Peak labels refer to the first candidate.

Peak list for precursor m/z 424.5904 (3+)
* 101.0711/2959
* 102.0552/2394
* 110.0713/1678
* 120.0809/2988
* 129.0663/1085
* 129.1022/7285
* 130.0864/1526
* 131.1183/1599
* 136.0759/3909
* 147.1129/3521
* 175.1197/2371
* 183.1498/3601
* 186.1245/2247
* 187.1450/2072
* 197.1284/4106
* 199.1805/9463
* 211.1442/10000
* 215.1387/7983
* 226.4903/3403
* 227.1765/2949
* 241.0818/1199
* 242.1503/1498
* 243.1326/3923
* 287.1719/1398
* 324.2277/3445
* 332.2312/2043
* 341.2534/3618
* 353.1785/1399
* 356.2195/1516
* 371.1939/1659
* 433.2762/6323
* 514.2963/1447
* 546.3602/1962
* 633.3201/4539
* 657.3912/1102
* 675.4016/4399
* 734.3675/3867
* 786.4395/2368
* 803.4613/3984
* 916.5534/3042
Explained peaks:
147.1129: y1 +K
332.2312: y3 +GK
433.2762: y4 +T
546.3602: y5 +I
675.4016: y6 +E
803.4613: y7 +Q
916.5534: y8 +L
227.1765: b2 +LL
356.2195: b3 +E
129.1022: y1-H2O
130.0864: y1-NH3
657.3912: y6-H2O
786.4395: y7-NH3
514.2963: y9-H2O^2+
199.1805: a2
287.1719: internal-TGK
371.1939: internal-ELQ
101.0711: Q immonium
102.0552: E immonium
Putative peptide: LLELQEITGKK, almost certain, 99%
Molecular formula: C57H102N14O18
Monoisotopic mass: 1270.7497 Da
Backbone bonds with an ion: 8 of 10
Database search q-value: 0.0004
Protein: Chromatin structure-remodeling complex protein RSC3 (RSC3, Q06639)
Residues: 189-199
Species: Saccharomyces cerevisiae
Measured neutral mass: 1270.749 Da

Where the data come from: Sample: Saccharomyces cerevisiae. Experimental condition: strain: W303 background; material: cell extract immunoprecipitate; time: mid S-phase; extract: IgG immunoprecipitation, gel lane cut into 40 slices. Digestion was done with trypsin. These spectra were measured on Orbitrap Exploris 480.